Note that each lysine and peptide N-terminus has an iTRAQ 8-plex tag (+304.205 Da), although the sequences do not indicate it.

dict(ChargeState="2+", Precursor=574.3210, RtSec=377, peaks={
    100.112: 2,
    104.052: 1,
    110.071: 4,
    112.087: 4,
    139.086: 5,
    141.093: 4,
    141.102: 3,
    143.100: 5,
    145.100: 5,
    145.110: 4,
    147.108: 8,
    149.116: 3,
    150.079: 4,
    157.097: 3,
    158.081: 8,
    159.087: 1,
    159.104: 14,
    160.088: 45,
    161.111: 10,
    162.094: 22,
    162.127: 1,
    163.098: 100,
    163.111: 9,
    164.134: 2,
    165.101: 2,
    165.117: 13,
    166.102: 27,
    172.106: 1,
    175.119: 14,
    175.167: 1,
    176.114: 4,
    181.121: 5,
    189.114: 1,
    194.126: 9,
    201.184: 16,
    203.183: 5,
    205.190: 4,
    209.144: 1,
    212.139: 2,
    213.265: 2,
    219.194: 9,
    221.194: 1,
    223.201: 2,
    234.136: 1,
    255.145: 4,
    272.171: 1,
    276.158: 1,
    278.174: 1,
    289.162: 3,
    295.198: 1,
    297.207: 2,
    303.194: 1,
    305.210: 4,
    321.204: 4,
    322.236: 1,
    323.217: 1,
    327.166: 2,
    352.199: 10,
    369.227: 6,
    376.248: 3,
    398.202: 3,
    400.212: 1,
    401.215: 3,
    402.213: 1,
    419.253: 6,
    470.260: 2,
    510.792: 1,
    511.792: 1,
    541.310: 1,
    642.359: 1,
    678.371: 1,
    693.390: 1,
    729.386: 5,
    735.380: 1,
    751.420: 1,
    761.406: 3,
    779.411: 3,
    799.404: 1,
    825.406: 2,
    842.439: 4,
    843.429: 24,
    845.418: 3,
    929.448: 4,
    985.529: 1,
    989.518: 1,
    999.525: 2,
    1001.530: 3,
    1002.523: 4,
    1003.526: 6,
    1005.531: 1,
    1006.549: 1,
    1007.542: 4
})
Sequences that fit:
#1 NSTATPPR (fairly high)
Modified residues: only the fixed ones
Calculated mass: 1146.6300 Da
Precursor error: -2.2 ppm
Share of listed intensity explained: 12%
Bonds covered: 7 of 7
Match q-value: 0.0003
From protein: Juxtaposed with another zinc finger protein 1 (JAZF1, A0A3Q1FPG7)
Precursor neutral mass: 1146.627 Da
Ion assignments: y1 +R (175.119), y2 +P (272.171), y3 +P (369.227), y5 +AT (541.310), y6 +T (642.359), y7 +S (729.386), b1 +N (419.253), b4 +STA (678.371), b5 +T (779.411), y2-NH3 (255.145), y3-NH3 (352.199), b5-H2O (761.406), a5 (751.420), immonium R-NH3 (112.087), intact tag (305.210)

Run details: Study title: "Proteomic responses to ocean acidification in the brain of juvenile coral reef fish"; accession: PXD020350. The sample analysed here came from Acanthochromis polyacanthus. Experimental condition: material: whole brain; time: juvenile, 5 weeks old; extract: protein, tryptic peptides, SCX fractionated; mixed channels: control and elevated CO2 (short-term, long-term, inter-generational) for sensitive and tolerant parental phenotypes. Proteolysis: trypsin. Measured on Q Exactive HF.